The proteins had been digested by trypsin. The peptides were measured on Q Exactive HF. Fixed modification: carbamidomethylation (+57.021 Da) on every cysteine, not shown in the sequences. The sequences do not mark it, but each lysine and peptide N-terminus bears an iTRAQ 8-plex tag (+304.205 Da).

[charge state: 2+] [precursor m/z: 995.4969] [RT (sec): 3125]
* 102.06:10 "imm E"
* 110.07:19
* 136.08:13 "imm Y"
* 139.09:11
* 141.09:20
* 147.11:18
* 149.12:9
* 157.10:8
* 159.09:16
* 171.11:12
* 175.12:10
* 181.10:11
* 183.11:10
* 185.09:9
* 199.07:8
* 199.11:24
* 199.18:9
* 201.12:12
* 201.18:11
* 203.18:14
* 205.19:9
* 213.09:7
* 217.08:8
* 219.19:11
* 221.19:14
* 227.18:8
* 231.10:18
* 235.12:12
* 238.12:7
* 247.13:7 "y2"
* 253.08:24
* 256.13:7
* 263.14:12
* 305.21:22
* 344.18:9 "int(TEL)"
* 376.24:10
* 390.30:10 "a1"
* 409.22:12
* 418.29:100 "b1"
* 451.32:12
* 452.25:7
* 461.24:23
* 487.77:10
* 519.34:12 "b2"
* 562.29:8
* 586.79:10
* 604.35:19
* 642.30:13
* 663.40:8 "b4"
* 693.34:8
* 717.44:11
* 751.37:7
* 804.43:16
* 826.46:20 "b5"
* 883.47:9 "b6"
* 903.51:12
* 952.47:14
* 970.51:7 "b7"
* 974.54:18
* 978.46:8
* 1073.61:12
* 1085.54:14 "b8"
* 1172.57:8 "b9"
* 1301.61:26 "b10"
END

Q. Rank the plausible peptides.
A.
- LTSGYGSDSEVTELLD (99%)

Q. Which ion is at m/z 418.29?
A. m/z 418.29 is identified as b1, representing the first residue (L), charge 1+.

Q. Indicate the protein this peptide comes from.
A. Carboxypeptidase A2-like (C7M84_015306, A0A423U9K3), residues 222 to 237.